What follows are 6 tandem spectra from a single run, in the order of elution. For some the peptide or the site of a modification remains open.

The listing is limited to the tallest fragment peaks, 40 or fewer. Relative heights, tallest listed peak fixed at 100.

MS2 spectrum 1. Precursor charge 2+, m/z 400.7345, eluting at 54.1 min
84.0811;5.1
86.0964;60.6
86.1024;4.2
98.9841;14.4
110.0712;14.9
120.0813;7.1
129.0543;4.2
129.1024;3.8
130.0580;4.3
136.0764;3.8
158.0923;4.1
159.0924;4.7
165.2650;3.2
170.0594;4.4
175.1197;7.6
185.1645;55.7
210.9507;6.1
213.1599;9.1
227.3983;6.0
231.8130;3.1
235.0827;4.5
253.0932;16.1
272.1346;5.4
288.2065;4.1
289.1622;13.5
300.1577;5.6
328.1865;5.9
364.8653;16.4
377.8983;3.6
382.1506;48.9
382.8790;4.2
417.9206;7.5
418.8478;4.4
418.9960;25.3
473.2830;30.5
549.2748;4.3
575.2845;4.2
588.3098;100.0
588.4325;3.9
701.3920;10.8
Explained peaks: 175.1197 (y1 +R), 289.1622 (y3 +GG), 473.2830 (y5 +AL), 588.3098 (y6 +D), 701.3920 (y7 +I), 213.1599 (b2 +VI), 328.1865 (b3 +D), 158.0923 (y1-NH3), 272.1346 (y3-NH3), 185.1645 (a2), 300.1577 (internal IDA), 86.0964 (L/I immonium)
Shortlist:
1) VIDALGGR (0.80)
2) anything else (0.20)
Measured neutral mass: 799.454 Da

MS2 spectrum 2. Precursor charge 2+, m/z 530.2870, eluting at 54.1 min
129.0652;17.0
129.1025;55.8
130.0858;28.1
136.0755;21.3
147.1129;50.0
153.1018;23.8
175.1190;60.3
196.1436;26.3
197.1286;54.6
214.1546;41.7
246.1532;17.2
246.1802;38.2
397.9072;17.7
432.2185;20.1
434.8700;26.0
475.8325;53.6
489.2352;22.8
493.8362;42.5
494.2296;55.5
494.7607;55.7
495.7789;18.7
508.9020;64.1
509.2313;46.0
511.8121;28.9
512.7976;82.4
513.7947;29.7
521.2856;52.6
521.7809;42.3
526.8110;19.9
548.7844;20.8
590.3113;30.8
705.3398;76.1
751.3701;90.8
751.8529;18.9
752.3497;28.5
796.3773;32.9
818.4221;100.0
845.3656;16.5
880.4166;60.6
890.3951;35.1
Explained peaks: 147.1129 (y1 +K), 246.1802 (y2 +V), 590.3113 (y5 +NTE), 705.3398 (y6 +D), 818.4221 (y7 +L), 129.1025 (y1-H2O), 130.0858 (y1-NH3), 796.3773 (b7-H2O), 214.1546 (a2), 521.2856 (precursor-H2O++)
Shortlist:
1) QILDNTEVK (0.95)
Formula: C45H78N12O17; Mass error: -1.3 ppm; Backbone bonds with an ion: 5 of 8; Measured neutral mass: 1058.559 Da

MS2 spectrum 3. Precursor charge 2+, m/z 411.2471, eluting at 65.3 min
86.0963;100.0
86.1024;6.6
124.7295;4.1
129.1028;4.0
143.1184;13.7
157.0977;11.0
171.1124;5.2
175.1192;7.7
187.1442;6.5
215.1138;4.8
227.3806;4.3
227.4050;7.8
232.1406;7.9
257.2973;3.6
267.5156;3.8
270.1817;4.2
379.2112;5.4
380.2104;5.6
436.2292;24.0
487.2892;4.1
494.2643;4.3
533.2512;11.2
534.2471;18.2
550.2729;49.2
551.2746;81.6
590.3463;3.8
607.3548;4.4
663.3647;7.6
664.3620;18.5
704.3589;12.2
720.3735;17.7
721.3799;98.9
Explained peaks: 175.1192 (y1 +R), 232.1406 (y2 +G), 494.2643 (y4 +YV), 607.3548 (y5 +I), 590.3463 (b5), 215.1138 (y2-NH3), 187.1442 (a2), 86.0963 (L/I immonium)
Shortlist:
1) TIIYVGR (0.65)
2) anything else (0.35)
Measured neutral mass: 820.480 Da

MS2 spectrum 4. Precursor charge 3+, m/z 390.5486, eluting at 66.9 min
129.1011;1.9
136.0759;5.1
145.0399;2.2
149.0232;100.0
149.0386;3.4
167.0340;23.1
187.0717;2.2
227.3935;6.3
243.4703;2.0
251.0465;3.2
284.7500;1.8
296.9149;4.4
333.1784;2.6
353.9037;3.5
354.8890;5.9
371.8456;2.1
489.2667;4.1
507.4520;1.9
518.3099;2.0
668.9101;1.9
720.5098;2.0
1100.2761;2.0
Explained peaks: 333.1784 (y3 +GEK), 489.2667 (y5 +GV), 518.3099 (b4), 129.1011 (y1-H2O), 136.0759 (Y immonium)
Shortlist:
1) LRFTYGVGEK (0.85)
2) anything else (0.15)
Formula: C54H84N14O15; Mass error: -0.1 ppm; Backbone bonds with an ion: 3 of 9; Measured neutral mass: 1168.624 Da

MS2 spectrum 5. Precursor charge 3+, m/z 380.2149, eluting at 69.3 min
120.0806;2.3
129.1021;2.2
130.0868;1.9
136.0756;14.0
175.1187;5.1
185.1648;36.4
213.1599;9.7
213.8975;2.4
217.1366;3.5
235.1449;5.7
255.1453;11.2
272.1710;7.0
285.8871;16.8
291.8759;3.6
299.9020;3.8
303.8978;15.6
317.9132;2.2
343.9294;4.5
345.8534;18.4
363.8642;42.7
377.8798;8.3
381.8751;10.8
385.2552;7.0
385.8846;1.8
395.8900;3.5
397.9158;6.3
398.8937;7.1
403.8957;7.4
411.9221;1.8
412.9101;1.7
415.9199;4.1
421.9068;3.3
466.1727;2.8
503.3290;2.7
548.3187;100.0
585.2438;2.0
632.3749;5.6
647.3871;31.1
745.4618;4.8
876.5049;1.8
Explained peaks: 175.1187 (y1 +R), 503.3290 (y4 +SIK), 632.3749 (y5 +E), 745.4618 (y6 +L), 876.5049 (y7 +M), 235.1449 (a2), 136.0756 (Y immonium)
Shortlist:
1) YVMLESIKR (0.80)
2) anything else (0.20)
Measured neutral mass: 1137.623 Da

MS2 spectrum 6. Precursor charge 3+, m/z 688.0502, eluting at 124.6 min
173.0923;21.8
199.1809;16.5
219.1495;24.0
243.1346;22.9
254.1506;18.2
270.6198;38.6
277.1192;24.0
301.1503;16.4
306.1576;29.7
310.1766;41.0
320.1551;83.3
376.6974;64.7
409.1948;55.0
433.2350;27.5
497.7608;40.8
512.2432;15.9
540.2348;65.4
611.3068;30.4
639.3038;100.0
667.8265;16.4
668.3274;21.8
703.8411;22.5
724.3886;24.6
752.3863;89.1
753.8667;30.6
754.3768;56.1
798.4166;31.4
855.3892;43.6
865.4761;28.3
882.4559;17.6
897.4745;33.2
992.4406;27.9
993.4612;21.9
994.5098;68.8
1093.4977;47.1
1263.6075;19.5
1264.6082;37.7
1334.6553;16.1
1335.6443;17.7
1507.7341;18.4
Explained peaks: none
Shortlist: unidentified
Measured neutral mass: 2061.129 Da
A peptide near this m/z would explain some peaks: RDHMVLLEFVTAAGITHGMDELYK/4 at m/z 687.35, with 310.1766 (y2), 409.1948 (b3), 540.2348 (b4), 639.3038 (b5), 752.3863 (b6), 855.3892 (y7), 865.4761 (b7), 994.5098 (b8), 1093.4977 (y9), 1263.6075 (y11)

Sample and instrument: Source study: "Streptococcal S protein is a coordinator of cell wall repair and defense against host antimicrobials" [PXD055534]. Source species: Streptococcus pneumoniae D39. The study examines how the conserved streptococcal S protein (Ess) coordinates cell wall repair and modification in Streptococcus pneumoniae. Proteins interacting with the S protein were identified by GFP-Trap pull-down of a GFP-Ess fusion strain compared with a strain expressing GFP alone as a negative control, followed by LC-MS/MS. Cells grown in C+Y to OD600 0.2, detergent lysis and sonication, GFP-Trap pull-down; on-bead miST digestion (deoxycholate, chloroacetamide, Trypsin/LysC), SCX desalting; LC-MS/MS on Orbitrap Exploris 480. Sample conditions: strain: D39; material: cell lysate; medium: C+Y medium; time: exponential phase (OD600 0.2); extract: GFP-Trap pull-down. Peptides were generated by digestion with trypsin. The measurements were made on Orbitrap Exploris 480.